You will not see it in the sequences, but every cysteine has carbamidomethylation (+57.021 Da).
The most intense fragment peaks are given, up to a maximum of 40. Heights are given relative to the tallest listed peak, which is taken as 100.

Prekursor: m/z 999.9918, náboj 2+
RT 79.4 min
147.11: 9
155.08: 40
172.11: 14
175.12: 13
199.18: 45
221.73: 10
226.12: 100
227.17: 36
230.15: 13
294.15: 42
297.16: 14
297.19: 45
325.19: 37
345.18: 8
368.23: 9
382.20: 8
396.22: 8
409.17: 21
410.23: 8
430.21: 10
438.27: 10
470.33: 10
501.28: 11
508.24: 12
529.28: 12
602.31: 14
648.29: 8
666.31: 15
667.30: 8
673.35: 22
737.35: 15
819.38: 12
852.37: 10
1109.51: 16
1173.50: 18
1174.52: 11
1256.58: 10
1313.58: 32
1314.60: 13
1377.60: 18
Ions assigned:
mz,ion
147.11,y(1)+
199.18,a(2)+
226.12,int. APG
227.17,b(2)+
230.15,y(2)-CH4SO+
294.15,y(2)+
297.16,int. APGA
325.19,int. PGAV
345.18,y(3)-CH4SO+
382.20,int. PGAVG
409.17,y(3)+
508.24,y(4)+
602.31,y(6)-CH4SO+
666.31,y(6)+
673.35,y(7)-CH4SO+
737.35,y(7)+
852.37,y(8)+
1109.51,y(11)-CH4SO+
1173.50,y(11)+
1256.58,y(12)-CH4SO+
1377.60,y(13)+
Best candidate: LLAPGAVGFSSFDAGTVDM(ox)K
Match confidence: 0.99
Share of listed intensity explained: 63% | Cleavages seen: 10 of 19 | From protein: Uncharacterized protein (NITMOv2_4428, A0A0K2GIL4) | Position in protein: 289-308 | Observed mass: 1997.969 Da | Order taken from the database: A3-V7, G8-F9, S10-F12, G15-T16

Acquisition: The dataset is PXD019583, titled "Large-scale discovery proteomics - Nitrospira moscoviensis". Material from Nitrospira moscoviensis was analysed. The sample: run type: fraction series; strain: M-1; genome: NZ_CP011801.1; material: cells; medium: NOB mineral salts medium with nitrite; setting: membrane bioreactor, steady state; extract: soluble protein fraction, high pH reversed-phase fractionated; fraction: high pH fraction 6. The peptides result from digestion with trypsin. Note that the instrument was Q Exactive.